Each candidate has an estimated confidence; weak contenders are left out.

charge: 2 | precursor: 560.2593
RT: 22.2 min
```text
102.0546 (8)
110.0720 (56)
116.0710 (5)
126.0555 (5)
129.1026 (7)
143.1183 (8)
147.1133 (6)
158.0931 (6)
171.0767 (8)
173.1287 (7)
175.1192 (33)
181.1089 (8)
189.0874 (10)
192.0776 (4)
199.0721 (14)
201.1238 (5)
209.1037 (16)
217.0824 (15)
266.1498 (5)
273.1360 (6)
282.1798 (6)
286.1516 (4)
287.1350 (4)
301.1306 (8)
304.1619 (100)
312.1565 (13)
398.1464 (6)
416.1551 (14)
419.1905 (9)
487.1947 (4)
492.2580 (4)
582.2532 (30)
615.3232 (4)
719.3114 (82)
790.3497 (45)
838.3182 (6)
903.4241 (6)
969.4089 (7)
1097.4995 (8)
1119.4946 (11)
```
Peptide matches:
* ESLAHYDER [high]
Modifications: none
Calculated mass: 1118.4993 Da
Cleavages seen: 7 of 8
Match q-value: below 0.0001
Neutral mass: 1118.504 Da
Residues whose order the peaks leave open: E1-S2
Explained peaks:
  304.1619 y2
  719.3114 y5
  110.0720 immonium H
  790.3497 y6
  175.1192 y1
  582.2532 y4
  209.1037 int AH
  217.0824 b2
  199.0721 b2-H2O
  416.1551 int HYD
  312.1565 b3-H2O
  189.0874 a2
  419.1905 y3
  102.0546 a1
  181.1089 int AH-CO
  301.1306 int HY
  173.1287 int SL-CO
  273.1360 int HY-CO
  158.0931 y1-NH3
  201.1238 int SL
  287.1350 y2-NH3
  487.1947 int AHYD
  286.1516 y2-H2O

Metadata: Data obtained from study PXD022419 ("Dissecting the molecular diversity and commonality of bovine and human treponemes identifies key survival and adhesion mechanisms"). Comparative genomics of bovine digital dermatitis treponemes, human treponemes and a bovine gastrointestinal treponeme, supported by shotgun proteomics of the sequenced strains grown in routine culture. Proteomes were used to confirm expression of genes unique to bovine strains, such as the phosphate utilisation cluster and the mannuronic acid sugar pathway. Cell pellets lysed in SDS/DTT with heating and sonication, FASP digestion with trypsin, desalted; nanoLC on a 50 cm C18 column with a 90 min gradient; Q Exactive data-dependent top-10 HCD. Sample details: material: cell pellet. Proteins were proteolysed with trypsin. Note that the instrument was Q Exactive.